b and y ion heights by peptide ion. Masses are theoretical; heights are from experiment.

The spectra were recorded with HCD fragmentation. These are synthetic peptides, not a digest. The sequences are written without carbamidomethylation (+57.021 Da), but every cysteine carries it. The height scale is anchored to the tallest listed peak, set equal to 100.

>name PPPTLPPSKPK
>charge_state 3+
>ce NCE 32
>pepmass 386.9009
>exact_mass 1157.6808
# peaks
147.113/8% y1+
195.113/17% b2+
244.166/50% y2+
278.676/11% y5++
292.166/1% b3+
327.203/32% y6++
372.261/10% y3+
393.213/48% b4+
434.269/8% y8++
458.269/1% b9++
459.293/15% y4+
482.795/1% y9++
506.297/60% b5+
531.321/1% y10++
556.345/100% y5+
653.398/32% y6+
766.482/1% y7+
867.530/1% y8+
964.583/1% y9+

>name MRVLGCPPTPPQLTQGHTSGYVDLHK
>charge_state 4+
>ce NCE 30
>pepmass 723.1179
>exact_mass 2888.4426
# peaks
147.113/8% y1+
284.172/12% y2+
288.149/1% b2+
359.180/9% b6++
397.256/15% y3+
407.707/10% b7++
416.222/5% y7++
456.233/6% b8++
500.301/6% b4+
506.757/21% b9++
512.283/2% y4+
519.267/2% y14+++
557.323/8% b5+
578.791/2% y10++
594.304/10% y16+++
626.655/59% y17+++
660.338/2% y18+++
717.353/100% b6+
721.855/3% y13++
725.039/17% y20+++
778.383/6% y21+++
778.397/6% y14++
814.406/7% b7+
831.436/3% y7+
838.934/2% b15++
842.426/6% y15++
890.952/34% y16++
918.468/11% y8+
939.479/94% y17++
986.498/6% b18++
990.003/5% y18++
1012.507/38% b9+
1019.516/9% y9+
1030.014/3% b19++
1038.529/5% y19++
1213.596/3% y11+

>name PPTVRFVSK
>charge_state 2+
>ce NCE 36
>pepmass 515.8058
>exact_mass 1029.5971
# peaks
147.113/12% y1+
195.113/2% b2+
234.145/11% y2+
399.237/2% b7++
418.753/2% y7++
467.279/63% y8++
735.451/7% y6+
836.499/28% y7+
933.552/100% y8+

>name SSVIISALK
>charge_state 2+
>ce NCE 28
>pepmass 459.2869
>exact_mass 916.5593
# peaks
147.113/12% y1+
175.071/26% b2+
260.197/6% y2+
274.140/17% b3+
322.721/2% y6++
331.234/4% y3+
372.255/7% y7++
387.224/7% b4+
418.266/20% y4+
531.350/71% y5+
644.434/100% y6+
743.503/50% y7+
830.535/6% y8+

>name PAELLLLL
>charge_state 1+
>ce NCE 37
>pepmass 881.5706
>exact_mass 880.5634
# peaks
132.102/1% y1+
169.097/36% b2+
245.186/4% y2+
298.140/100% b3+
411.224/65% b4+
524.308/21% b5+
637.392/4% b6+

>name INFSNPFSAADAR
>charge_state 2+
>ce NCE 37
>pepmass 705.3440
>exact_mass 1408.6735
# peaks
175.119/18% y1+
228.134/55% b2+
246.156/53% y2+
361.183/6% y3+
375.203/8% b3+
417.709/5% y8++
432.220/9% y4+
462.235/2% b4+
503.257/12% y5+
576.278/1% b5+
590.289/26% y6+
737.358/15% y7+
834.410/100% y8+
948.453/18% y9+
1035.485/26% y10+
1164.532/1% b11+
1182.554/15% y11+
1296.597/2% y12+

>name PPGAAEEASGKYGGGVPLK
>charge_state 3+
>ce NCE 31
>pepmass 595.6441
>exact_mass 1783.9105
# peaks
147.113/98% y1+
195.113/10% b2+
260.197/19% y2+
323.171/8% b4+
357.250/100% y3+
394.208/8% b5+
488.285/6% y10++
523.251/16% b6+
531.801/11% y11++
567.319/12% y12++
570.361/12% y6+
579.775/12% b12++
627.382/48% y7+
631.841/8% y13++
652.294/28% b7+
665.307/13% b15++
696.362/7% y14++
714.841/45% b16++
723.331/26% b8+
731.880/10% y15++
763.368/12% b17++
790.446/57% y8+
795.910/31% y17++
810.363/27% b9+
819.910/11% b18++
844.436/72% y18++
867.384/20% b10+
995.479/14% b11+
1133.631/7% y12+

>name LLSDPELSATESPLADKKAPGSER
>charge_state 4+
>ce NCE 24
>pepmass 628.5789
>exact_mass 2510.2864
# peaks
175.119/2% y1+
227.175/41% b2+
273.138/3% y5++
308.656/1% y6++
314.207/4% b3+
423.570/5% y12+++
429.234/10% b4+
436.751/6% y8++
452.581/3% y13+++
494.265/1% y9++
495.595/1% y14+++
526.287/1% b5+
529.278/6% y15+++
529.783/2% y10++
545.268/8% y5+
552.957/6% y16+++
581.967/9% y17+++
586.325/2% y11++
616.305/3% y6+
619.662/4% y18+++
634.852/26% y12++
655.330/16% b6+
662.676/1% y19+++
678.367/30% y13++
695.027/100% y20+++
733.369/12% y21+++
742.889/27% y14++
744.400/2% y7+
762.380/68% y22+++
768.414/6% b7+
793.413/42% y15++
800.075/11% y23+++
828.931/26% y16++
855.446/4% b8+
872.447/42% y17++
926.483/3% b9+
928.989/13% y18++
987.522/1% y9+
993.511/2% y19++
1027.531/1% b10+
1042.037/5% y20++
1156.573/1% b11+
1243.605/1% b12+

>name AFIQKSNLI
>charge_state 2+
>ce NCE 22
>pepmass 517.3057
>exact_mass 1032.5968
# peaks
132.102/45% y1+
219.113/69% b2+
245.186/20% y2+
332.197/18% b3+
395.216/16% b7++
408.253/73% y7++
451.758/27% b8++
460.255/17% b4+
574.356/25% y5+
702.414/57% y6+
789.425/33% b7+
815.499/100% y7+
902.509/47% b8+